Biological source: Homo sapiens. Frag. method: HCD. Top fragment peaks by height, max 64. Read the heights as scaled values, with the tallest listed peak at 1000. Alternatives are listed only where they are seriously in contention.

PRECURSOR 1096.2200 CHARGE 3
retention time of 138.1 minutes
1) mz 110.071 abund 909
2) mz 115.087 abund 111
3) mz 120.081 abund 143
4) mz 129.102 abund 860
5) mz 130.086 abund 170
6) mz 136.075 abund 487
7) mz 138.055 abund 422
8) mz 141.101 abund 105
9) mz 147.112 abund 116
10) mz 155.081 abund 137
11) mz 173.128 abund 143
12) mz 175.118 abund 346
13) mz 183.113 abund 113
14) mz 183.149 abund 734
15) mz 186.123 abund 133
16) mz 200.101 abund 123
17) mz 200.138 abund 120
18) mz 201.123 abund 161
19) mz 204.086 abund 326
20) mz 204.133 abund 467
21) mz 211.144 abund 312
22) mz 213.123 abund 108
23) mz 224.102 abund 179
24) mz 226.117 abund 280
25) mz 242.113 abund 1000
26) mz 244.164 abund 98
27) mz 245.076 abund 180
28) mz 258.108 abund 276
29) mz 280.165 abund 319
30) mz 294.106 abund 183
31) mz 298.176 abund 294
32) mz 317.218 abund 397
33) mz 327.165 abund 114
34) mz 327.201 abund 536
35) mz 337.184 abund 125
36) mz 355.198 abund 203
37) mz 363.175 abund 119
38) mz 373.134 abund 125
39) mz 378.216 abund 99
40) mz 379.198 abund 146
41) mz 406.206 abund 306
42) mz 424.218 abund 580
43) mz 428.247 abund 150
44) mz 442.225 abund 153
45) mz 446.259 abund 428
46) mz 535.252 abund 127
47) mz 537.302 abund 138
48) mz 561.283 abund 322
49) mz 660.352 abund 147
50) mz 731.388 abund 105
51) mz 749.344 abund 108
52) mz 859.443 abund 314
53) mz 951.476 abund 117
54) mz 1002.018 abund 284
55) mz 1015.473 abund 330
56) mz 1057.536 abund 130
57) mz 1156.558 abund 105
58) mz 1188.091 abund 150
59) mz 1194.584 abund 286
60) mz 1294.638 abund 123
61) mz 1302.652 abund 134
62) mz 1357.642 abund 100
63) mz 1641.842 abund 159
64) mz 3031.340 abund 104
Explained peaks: 147.112 is y1 +K, 204.133 is y2 +G, 317.218 is y3 +L, 446.259 is y4 +E, 561.283 is y5 +D, 660.352 is y6 +V, 731.388 is y7 +A, 859.443 is y9 +GA, 1194.584 is y12 +TYA, 1002.018 is y19^2, 1188.091 is y22^2 +DEQ, 242.113 is b3 +SGP, 355.198 is b4 +L, 442.225 is b5 +S, 129.102 is y1-H2O, 130.086 is y1-NH3, 186.123 is y2-H2O, 428.247 is y4-H2O, 1057.536 is y20-NH3^2, 1357.642 is y25-NH3^2, 224.102 is b3-H2O, 337.184 is b4-H2O, 424.218 is b5-H2O, 537.302 is b6-H2O, 327.201 is a4, 155.081 is internal GP, 173.128 is internal LS-CO, 183.113 is internal LS-H2O, 183.149 is internal PL-CO, 200.101 is internal AGA, 201.123 is internal LS, 211.144 is internal PL, 226.117 is internal QP, 245.076 is internal DE, 258.108 is internal QE, 280.165 is internal PLS-H2O, 298.176 is internal PLS, 363.175 is internal PQH, 373.134 is internal DEQ, 110.071 is imm. H, 136.075 is imm. Y
Leading candidate: SGPLSLQEVDEQPQHPLHVTYAGAAVDELGK as its M+1 isotope - probable
Mods: none; Molecular formula: C144H225N39O49; Share of listed intensity explained: 76%; Bond coverage: 14 of 30; Species: Homo sapiens